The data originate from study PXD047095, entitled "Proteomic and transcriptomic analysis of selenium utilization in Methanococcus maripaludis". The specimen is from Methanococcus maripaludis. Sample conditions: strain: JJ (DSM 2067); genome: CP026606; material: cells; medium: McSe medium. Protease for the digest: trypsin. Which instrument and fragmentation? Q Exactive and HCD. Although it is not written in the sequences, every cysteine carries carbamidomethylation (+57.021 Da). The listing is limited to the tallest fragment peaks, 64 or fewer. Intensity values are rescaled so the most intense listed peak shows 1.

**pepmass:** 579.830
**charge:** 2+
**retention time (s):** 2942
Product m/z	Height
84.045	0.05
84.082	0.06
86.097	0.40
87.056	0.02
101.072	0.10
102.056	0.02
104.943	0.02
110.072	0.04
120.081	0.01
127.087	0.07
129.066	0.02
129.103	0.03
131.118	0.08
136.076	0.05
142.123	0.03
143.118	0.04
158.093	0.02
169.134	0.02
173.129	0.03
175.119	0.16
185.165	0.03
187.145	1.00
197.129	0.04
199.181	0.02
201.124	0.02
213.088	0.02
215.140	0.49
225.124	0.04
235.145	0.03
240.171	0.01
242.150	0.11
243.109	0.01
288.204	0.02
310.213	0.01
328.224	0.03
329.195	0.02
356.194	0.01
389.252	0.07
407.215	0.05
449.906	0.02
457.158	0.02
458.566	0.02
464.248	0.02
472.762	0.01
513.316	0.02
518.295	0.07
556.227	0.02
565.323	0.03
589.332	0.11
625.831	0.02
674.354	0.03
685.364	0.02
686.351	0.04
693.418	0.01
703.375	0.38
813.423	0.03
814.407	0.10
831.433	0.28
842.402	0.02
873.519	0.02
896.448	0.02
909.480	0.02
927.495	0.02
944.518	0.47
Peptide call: TILQNAETIR
Conf.: 99%
PTMs: none | Formula: C49H87N15O17 | Explained intensity: 81% | Bonds covered: 8 of 9 | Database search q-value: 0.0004 | Protein match: 3-dehydroquinate synthase (aroB', Q6M1B0) | Stretches of unproven order: T1-I2
Annotation:
ion	m/z
a(2)+	187.145
b(2)+	215.140
y(8)+	944.518
Imm-L/I	86.097
y(6)+	703.375
y(7)+	831.433
y(1)+	175.119
internal LQ	242.150
y(5)+	589.332
Imm-Q	101.072
y(7)-NH3+	814.407
y(4)+	518.295
y(3)+	389.252
Imm-E-H2O	84.045
y(7)-H2O++	407.215
y(6)-NH3+	686.351
b(2)-H2O+	197.129
y(7)-H2O+	813.423
b(3)+	328.224
y(2)+	288.204
y(8)-NH3+	927.495
Imm-E	102.056
y(8)-NH3++	464.248
Imm-N	87.056
y(6)-H2O+	685.364
y(1)-NH3+	158.093
y(8)++	472.762
internal LQN	356.194
b(3)-H2O+	310.213
internal QN	243.109